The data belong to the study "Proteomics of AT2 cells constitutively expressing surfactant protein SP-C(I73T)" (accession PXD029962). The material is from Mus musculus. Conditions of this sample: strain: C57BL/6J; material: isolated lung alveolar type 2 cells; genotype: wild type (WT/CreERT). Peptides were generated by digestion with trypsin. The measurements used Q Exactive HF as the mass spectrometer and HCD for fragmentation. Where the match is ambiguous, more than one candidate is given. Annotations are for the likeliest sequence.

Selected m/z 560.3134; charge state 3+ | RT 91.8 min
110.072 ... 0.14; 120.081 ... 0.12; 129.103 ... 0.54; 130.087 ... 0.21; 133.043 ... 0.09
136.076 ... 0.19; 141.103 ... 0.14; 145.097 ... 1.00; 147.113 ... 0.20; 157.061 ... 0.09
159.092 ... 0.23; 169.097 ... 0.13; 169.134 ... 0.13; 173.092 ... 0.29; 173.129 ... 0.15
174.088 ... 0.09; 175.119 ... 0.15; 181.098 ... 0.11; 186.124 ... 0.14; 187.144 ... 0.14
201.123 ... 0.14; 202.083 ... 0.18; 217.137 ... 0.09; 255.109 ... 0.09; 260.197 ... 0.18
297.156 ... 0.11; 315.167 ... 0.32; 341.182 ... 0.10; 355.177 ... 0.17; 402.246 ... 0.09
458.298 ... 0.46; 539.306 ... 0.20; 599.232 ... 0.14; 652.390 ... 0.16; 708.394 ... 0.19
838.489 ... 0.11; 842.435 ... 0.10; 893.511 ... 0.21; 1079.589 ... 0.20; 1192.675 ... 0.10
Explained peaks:
147.11,y1
260.20,y2
458.30,y4
708.39,y6
893.51,y7
1079.59,y8
1192.68,y9
173.09,b2
129.10,y1-H2O
130.09,y1-NH3
145.10,a2
173.13,int. SL-CO
174.09,int. NS-CO
201.12,int. SL
202.08,int. NS
297.16,int. NSL-H2O
315.17,int. NSL
136.08,imm. Y
159.09,imm. W
Possible sequences:
* TANSLLWK[Carbamidomethyl]SYPTLK (0.90)
Mods: carbamidomethylation on K8; Calculated monoisotopic mass: 1677.9090 Da; Mass error: +5.6 ppm; Neutral mass: 1677.918 Da; Order not fixed by the main ion series: T1-A2, N3-L5, S9-Y10, P11-T12